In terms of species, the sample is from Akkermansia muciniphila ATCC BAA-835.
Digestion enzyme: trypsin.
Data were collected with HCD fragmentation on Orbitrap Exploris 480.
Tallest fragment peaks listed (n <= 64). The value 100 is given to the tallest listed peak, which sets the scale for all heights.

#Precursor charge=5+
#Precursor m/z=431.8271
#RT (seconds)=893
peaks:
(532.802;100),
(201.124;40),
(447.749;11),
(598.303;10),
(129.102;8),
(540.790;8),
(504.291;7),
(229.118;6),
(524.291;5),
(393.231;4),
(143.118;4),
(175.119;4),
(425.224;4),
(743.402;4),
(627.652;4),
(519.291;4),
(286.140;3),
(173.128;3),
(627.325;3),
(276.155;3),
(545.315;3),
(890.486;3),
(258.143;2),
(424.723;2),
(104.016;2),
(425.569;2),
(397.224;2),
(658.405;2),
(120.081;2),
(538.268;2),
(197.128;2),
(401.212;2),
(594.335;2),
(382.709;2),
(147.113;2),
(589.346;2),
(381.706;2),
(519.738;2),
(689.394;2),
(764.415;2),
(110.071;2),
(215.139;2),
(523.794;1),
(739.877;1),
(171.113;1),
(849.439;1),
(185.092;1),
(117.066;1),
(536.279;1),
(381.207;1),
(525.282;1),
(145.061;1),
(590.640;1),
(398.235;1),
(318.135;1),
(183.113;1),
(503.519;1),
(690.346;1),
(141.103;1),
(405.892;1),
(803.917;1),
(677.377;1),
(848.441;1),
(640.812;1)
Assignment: SGLQYKVVNKGGEEKFDEK
Probability correct: 90%
Modified residues: none | Precursor error: +1.6 ppm | Cleavages seen: 10 of 18 | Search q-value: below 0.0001 | Observed mass: 2154.099 Da | Order taken from the database: S1-G2, N9-K10, G11-D17
Fragment annotation:
mz,ion
117.066,a2
120.081,imm. F
129.102,y1-H2O
145.061,b2
147.113,y1
258.143,b3
276.155,y2
519.738,y9++
536.279,y14+++
590.640,y15+++
627.325,b17+++
640.812,y11++
690.346,y12++
739.877,y13++
803.917,y14++